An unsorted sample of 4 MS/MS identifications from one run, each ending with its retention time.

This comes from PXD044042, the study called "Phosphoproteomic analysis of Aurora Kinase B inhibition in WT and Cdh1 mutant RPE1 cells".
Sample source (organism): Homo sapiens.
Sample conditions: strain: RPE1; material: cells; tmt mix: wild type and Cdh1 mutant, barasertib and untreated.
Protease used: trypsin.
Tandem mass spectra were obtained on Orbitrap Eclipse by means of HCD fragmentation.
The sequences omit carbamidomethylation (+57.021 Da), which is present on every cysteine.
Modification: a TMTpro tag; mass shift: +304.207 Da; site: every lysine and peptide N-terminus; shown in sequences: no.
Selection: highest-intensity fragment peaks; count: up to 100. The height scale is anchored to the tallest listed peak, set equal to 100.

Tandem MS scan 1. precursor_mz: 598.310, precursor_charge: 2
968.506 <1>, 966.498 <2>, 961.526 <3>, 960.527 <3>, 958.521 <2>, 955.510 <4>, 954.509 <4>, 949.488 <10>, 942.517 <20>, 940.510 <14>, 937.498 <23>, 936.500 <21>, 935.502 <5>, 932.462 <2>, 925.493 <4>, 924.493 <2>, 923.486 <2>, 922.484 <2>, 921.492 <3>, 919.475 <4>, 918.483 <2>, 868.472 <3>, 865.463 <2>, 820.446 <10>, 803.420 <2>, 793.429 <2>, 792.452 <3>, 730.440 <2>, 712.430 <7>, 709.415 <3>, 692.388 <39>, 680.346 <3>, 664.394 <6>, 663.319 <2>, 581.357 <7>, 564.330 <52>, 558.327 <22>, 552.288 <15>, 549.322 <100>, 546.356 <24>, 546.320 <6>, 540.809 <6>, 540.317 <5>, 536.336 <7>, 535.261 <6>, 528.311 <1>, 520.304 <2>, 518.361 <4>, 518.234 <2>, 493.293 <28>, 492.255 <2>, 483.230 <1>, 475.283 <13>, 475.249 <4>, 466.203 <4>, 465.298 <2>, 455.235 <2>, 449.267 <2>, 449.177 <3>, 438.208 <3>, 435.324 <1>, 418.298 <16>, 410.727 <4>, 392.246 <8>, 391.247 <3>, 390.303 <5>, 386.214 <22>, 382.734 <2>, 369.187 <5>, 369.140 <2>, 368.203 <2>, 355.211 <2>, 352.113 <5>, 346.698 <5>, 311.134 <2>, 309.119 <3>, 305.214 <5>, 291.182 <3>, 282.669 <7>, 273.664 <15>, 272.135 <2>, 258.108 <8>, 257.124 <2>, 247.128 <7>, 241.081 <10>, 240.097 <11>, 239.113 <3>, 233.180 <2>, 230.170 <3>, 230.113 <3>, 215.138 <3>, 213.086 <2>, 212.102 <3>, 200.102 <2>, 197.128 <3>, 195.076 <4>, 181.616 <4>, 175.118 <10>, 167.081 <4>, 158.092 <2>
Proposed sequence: LQPS[+79.9663]PNR
Conf.: very strong
Other contenders: none
Explained peaks:
ion	m/z
y1-NH3+	158.092
y1+	175.118
y2-NH3+	272.135
tag ion	305.214
y3-H2O+	368.203
y3-NH3+	369.187
y3+	386.214
a1+	390.303
b1+	418.298
y4-H3PO4+	455.235
a2+	518.361
b2+	546.356
p-H3PO4++	549.322
y5-H3PO4+	552.288
y6-H3PO4+	680.346
b4-H3PO4+	712.430
Eluted at 9.1 min

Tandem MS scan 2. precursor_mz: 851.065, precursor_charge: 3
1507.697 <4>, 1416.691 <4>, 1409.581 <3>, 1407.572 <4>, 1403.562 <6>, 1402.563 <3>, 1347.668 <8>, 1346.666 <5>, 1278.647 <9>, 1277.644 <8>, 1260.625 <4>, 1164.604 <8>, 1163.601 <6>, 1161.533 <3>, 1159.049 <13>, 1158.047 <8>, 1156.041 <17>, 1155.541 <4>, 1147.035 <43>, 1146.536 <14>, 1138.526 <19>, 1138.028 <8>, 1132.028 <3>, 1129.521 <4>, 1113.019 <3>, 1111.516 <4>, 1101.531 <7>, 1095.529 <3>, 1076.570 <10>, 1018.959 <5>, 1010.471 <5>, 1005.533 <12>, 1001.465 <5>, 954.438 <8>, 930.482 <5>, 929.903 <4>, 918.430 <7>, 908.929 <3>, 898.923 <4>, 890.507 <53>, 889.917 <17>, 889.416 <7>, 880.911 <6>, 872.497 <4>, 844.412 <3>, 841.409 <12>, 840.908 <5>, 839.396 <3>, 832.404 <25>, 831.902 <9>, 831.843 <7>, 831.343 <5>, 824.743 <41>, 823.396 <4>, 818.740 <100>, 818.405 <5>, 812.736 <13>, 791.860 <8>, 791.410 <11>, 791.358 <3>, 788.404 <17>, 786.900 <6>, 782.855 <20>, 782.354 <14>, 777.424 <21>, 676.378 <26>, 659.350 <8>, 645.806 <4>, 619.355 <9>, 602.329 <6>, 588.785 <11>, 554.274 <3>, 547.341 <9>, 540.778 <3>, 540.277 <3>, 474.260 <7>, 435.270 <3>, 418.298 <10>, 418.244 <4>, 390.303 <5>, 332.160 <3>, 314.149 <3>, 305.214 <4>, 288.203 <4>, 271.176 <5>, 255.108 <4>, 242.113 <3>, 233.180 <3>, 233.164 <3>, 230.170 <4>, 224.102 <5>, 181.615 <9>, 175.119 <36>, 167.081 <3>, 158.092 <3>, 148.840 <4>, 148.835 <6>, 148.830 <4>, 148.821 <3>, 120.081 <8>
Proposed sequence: IEEDRCS[+79.9663]NSADITGPSFIR
Conf.: very strong
Other contenders: none
Explained peaks:
ion	m/z
imm F	120.081
y1-NH3+	158.092
y1+	175.119
int(GPS-H2O)	224.102
int(GPS)	242.113
y2-NH3+	271.176
y2+	288.203
tag ion	305.214
int(PSF-H2O)	314.149
int(PSF)	332.160
a1+	390.303
y3-NH3+	418.244
b1+	418.298
y3+	435.270
b5++	474.260
b2+	547.341
b6++	554.274
b7-H3PO4++	588.785
y5-NH3+	602.329
y5+	619.355
b8-H3PO4++	645.806
y6-NH3+	659.350
b3+	676.378
y7+	777.424
b11-H3PO4++	782.354
b11-H3PO4++ isotope	782.855
b4+	791.410
p-H3PO4+++	818.405
b11++	831.343
b11++ isotope	831.843
y15-H3PO4++	831.902
y8-H2O+	872.497
b13-H3PO4++	889.416
y8+	890.507
b5-NH3+	930.482
y9+	1005.533
y10+	1076.570
y11+	1163.601
y11+ isotope	1164.604
y12-NH3+	1260.625
y12+	1277.644
y12+ isotope	1278.647
y13-H3PO4+	1346.666
y13-H3PO4+ isotope	1347.668
Eluted at 53.1 min

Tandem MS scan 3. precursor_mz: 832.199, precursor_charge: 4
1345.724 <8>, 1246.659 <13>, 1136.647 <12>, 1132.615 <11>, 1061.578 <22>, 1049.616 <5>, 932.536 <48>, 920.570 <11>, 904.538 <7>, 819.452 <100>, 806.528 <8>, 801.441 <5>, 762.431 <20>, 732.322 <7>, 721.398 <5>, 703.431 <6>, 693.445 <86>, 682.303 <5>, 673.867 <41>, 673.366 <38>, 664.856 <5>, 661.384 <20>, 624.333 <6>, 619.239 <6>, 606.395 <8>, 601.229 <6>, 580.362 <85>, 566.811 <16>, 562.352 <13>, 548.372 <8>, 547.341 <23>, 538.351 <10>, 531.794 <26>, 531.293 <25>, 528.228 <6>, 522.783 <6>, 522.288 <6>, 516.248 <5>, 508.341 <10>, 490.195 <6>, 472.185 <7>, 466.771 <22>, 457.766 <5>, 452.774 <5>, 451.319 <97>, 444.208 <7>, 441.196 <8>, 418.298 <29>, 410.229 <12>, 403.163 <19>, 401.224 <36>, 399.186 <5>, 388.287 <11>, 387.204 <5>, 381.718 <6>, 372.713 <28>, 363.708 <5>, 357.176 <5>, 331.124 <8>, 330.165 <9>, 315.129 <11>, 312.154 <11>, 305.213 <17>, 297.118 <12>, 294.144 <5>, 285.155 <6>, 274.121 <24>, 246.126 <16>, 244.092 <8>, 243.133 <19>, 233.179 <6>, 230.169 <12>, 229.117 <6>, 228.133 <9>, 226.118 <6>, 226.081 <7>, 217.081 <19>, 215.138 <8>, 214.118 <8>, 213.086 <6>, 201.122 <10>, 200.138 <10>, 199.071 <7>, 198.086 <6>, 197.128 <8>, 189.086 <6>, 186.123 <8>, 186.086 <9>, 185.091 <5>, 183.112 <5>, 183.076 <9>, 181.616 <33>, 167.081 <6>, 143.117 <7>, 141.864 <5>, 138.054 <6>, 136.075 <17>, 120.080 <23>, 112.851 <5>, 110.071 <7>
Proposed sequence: LENTGIEANVLCLESEISENILEK
Conf.: very strong
Other contenders: none
Explained peaks:
ion	m/z
int(IS-H2O)	183.112
int(AN)	186.086
int(NV-CO)	186.123
int(ES-CO)	189.086
int(ES-H2O)	199.071
int(NI-CO)	200.138
int(IS)	201.122
int(NV)	214.118
int(IE-CO)	215.138
int(ES)	217.081
int(EN-H2O)	226.081
int(NI)	228.133
int(IE)	243.133
int(EN)	244.092
int(LC-CO)	246.126
int(LC)	274.121
int(ANV)	285.155
int(EAN-H2O)	297.118
tag ion	305.213
int(LES-H2O)	312.154
int(EAN)	315.129
int(LES)	330.165
int(SEN)	331.124
int(ENI)	357.176
int(LCL)	387.204
int(CLE)	403.163
b1+	418.298
int(ISEN)	444.208
y1+	451.319
int(CLES)	490.195
int(LCLE)	516.248
b2+	547.341
y2-H2O+	562.352
y2+	580.362
b3+	661.384
y3+	693.445
b4+	762.431
b5-H2O+	801.441
y4+	806.528
b5+	819.452
a6+	904.538
y5+	920.570
b6+	932.536
y6+	1049.616
b7+	1061.578
b8+	1132.615
y7+	1136.647
b9+	1246.659
b10+	1345.724
Eluted at 143.1 min

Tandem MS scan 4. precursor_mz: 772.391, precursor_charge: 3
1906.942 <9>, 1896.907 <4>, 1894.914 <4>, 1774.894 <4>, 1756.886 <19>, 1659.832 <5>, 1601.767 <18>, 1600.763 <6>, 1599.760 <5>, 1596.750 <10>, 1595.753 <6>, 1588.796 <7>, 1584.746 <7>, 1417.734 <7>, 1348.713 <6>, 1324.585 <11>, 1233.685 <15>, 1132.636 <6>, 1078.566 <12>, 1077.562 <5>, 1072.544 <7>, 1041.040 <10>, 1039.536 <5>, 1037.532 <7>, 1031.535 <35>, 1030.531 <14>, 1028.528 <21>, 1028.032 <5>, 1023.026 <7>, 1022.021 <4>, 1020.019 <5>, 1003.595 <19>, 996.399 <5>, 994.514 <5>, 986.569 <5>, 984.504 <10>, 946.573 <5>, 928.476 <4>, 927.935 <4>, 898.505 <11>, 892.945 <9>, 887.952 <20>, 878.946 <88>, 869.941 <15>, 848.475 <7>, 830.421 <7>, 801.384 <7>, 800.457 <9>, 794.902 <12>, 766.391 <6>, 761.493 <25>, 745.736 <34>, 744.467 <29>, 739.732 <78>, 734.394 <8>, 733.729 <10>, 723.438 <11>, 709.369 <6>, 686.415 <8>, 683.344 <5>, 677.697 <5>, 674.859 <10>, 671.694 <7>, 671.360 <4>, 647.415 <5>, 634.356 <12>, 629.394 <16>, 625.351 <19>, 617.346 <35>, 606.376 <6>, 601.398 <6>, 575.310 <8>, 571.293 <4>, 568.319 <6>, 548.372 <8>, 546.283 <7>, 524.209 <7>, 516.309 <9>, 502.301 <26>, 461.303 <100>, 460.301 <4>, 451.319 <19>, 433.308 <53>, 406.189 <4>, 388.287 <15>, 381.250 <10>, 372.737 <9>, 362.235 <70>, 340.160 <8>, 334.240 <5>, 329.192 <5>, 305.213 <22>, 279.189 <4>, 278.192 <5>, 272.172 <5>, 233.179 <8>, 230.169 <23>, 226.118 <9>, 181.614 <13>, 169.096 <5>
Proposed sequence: GVPAGNS[+79.9663]DTEGGQPGRK
Conf.: very strong
Other contenders: none
Explained peaks:
ion	m/z
int(PA)	169.096
int(QP)	226.118
tag ion	305.213
a1+	334.240
int(PAGN)	340.160
b1+	362.235
y4-NH3++	372.737
y4++	381.250
a2+	433.308
y1+	451.319
b2+	461.303
y7++	502.301
a4+	601.398
y9++	617.346
b4+	629.394
y3-NH3+	647.415
y10++	674.859
b5+	686.415
y11-H3PO4++	709.369
p-H3PO4+++	739.732
y4-NH3+	744.467
y4+	761.493
p-H2O+++	766.391
y13-H3PO4++	794.902
b6+	800.457
y14-H3PO4++	830.421
y15-H3PO4++	878.946
y15++	927.935
y16-H3PO4++	928.476
y6+	946.573
b8-H3PO4+	984.504
y7-NH3+	986.569
y7+	1003.595
y8+	1132.636
y9+	1233.685
y10+	1348.713
y11-H3PO4+	1417.734
y13-H3PO4+	1588.796
y14-H3PO4+	1659.832
y15-H3PO4+	1756.886
Eluted at 11.8 min